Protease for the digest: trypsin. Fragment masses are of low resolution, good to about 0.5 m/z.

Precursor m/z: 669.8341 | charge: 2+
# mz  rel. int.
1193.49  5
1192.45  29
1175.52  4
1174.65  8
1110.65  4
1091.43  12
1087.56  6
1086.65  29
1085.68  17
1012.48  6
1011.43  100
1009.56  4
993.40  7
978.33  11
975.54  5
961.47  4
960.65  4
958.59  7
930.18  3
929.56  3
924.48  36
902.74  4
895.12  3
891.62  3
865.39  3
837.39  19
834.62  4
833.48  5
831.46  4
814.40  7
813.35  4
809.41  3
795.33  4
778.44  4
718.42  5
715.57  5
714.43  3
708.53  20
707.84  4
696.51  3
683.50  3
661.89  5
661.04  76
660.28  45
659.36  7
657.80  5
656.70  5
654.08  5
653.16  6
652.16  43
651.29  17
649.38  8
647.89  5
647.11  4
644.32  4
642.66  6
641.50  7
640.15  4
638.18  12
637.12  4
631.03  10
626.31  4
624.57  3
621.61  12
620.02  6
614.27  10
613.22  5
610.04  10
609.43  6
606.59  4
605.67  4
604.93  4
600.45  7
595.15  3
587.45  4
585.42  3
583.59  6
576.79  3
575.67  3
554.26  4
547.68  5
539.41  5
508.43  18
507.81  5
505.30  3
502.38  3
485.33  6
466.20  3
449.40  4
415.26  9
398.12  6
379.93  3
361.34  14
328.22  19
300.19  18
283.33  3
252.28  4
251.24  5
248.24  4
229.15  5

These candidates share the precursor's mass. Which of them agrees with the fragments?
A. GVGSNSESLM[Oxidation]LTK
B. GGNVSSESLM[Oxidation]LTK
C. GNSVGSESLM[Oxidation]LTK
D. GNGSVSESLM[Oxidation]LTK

Answer: B, GGNVSSESLM[Oxidation]LTK.

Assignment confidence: 99%
Labelled peaks:
y2 248.24
y3 361.34
y4 508.43
y5 621.61
y6 708.53
y7 837.39
y8 924.48
y9 1011.43
y10 1110.65
b3 229.15
b4 328.22
b5 415.26
b6 502.38
b7 631.03
b8 718.42
b9 831.46
b10 978.33
b11 1091.43
b12 1192.45
b5-NH3 398.12
b7-NH3 614.27
b9-H2O 813.35
b9-NH3 814.40
b12-H2O 1174.65
a4 300.19
parent-H2O²⁺ 661.04
y9 13C 1012.48
b12 13C 1193.49